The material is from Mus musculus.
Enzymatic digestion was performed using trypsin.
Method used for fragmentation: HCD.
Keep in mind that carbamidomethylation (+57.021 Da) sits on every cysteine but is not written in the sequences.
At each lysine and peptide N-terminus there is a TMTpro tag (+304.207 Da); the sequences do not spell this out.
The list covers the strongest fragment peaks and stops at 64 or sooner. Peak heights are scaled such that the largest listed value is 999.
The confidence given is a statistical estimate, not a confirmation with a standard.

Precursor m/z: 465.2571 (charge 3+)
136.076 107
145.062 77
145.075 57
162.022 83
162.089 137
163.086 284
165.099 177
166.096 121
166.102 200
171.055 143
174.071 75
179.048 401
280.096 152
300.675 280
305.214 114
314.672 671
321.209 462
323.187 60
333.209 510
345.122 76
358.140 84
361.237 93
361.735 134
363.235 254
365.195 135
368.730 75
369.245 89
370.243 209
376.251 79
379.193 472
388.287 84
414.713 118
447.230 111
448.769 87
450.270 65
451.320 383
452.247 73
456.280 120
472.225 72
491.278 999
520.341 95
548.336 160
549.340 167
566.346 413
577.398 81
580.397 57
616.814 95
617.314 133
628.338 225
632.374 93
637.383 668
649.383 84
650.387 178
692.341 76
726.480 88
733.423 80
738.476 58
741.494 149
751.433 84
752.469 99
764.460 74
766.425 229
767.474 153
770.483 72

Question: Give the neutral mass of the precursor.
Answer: 1392.749 Da = 3 × (m/z − 1.00728).

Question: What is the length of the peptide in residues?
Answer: A total of 7 residues.

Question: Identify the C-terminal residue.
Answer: The residue is lysine (K).

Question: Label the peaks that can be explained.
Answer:
451.32 y1
566.35 y2
637.38 y3
766.43 y4
452.25 y5^2
376.25 b1
491.28 b2
628.34 b3
314.67 b3^2
379.19 b4^2
414.71 b5^2
472.23 b6^2
548.34 y2-H2O
305.21 whole tag

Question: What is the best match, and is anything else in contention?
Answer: ADHEADK (0.99)